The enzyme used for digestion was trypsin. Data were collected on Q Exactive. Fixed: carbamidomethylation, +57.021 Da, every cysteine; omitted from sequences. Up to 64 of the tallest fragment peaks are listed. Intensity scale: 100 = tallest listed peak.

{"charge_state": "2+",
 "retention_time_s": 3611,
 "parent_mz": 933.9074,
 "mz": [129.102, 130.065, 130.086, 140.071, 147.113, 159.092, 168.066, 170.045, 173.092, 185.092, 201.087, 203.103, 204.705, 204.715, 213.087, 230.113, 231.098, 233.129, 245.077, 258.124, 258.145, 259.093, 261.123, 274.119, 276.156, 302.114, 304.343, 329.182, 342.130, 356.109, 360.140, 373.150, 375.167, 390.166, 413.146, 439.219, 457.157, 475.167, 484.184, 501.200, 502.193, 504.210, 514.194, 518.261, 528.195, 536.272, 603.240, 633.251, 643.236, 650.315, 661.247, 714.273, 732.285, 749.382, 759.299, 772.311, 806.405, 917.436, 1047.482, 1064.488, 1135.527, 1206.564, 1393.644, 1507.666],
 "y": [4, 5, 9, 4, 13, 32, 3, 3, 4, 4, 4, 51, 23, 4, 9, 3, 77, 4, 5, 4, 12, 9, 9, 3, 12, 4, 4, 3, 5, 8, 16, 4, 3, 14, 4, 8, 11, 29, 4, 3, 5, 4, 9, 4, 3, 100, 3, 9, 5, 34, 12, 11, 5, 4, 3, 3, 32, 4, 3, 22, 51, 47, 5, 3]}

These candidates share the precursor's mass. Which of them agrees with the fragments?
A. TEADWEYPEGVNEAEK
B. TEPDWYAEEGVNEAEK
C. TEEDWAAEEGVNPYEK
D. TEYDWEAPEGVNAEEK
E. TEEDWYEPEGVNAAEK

Option C.

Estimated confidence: confident, 99%
Assignments: 129.102 = y1-H2O | 130.086 = y1-NH3 | 147.113 = y1 | 159.092 = imm. W | 173.092 = AE-CO internal | 201.087 = AE internal | 203.103 = a2 | 213.087 = b2-H2O | 231.098 = b2 | 233.129 = PY-CO internal | 245.077 = ED internal | 258.124 = WA internal | 258.145 = y2-H2O | 259.093 = EE internal | 261.123 = PY internal | 274.119 = DW-CO internal | 276.156 = y2 | 302.114 = DW internal | 342.130 = b3-H2O | 360.140 = b3 | 373.150 = DWA internal | 375.167 = NPY internal | 390.166 = PYE internal | 439.219 = y3 | 457.157 = b4-H2O | 475.167 = b4 | 502.193 = EDWA internal | 504.210 = NPYE internal | 518.261 = y4-H2O | 536.272 = y4 | 633.251 = a5 | 643.236 = b5-H2O | 650.315 = y5 | 661.247 = b5 | 714.273 = b6-H2O | 732.285 = b6 | 749.382 = y6 | 806.405 = y7 | 917.436 = y8-H2O | 1064.488 = y9 | 1135.527 = y10 | 1206.564 = y11 | 1507.666 = y13